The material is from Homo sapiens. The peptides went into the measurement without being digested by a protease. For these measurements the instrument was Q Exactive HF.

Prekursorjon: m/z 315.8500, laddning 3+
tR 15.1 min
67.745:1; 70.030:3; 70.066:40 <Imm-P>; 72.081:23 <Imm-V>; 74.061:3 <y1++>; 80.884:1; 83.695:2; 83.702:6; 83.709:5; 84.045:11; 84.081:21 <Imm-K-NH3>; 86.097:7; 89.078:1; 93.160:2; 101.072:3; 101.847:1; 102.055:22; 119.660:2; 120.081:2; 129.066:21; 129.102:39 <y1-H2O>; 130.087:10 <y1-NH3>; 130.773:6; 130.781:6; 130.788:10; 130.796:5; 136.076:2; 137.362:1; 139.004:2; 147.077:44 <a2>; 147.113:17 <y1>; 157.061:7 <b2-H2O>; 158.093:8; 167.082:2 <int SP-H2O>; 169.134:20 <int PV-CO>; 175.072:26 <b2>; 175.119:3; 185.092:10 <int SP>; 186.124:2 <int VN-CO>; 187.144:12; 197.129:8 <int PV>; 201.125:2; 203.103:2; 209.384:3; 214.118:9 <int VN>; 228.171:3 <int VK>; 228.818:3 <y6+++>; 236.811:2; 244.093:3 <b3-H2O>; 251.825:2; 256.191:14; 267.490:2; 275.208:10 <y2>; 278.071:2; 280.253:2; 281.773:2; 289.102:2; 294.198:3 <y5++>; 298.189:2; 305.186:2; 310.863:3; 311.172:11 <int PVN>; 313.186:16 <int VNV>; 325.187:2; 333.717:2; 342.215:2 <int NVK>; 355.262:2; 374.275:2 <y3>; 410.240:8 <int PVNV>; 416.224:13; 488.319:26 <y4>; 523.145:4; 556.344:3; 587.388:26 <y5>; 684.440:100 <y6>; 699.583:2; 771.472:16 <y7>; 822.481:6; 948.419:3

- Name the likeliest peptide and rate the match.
  SSSPVNVKK
Posterior probability: 0.99